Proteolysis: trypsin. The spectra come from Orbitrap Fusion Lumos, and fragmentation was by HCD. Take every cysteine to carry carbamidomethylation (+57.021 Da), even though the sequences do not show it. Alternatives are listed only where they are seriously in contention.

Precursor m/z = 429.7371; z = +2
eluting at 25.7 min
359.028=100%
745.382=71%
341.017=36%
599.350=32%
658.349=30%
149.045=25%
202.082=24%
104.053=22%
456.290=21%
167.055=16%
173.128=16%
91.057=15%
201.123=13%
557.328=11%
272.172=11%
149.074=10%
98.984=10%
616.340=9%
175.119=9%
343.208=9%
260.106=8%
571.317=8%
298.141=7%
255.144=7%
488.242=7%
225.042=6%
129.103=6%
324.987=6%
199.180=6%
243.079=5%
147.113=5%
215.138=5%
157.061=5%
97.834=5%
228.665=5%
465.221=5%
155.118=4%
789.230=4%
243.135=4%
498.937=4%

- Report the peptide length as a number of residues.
  8 residues.

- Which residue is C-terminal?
  R, arginine.

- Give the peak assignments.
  {"y1 +R": 175.119, "y2 +P": 272.172, "y3 +A": 343.208, "y4 +L": 456.290, "y5 +D": 571.317, "y6 +S": 658.349, "y7 +S": 745.382, "b2 +IS": 201.123, "y2-NH3": 255.144, "a2": 173.128}

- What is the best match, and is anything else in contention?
  ISSDLAPR [near certain, 99%]

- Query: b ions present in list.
  b2.

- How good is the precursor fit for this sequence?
  The error is -1.2 ppm, given a calculated m/z of 429.7376.

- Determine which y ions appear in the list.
  y1, y2, y3, y4, y5, y6 and y7.

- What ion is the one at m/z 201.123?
  m/z 201.123 = b2; the first 2 residues (IS), charge 1+.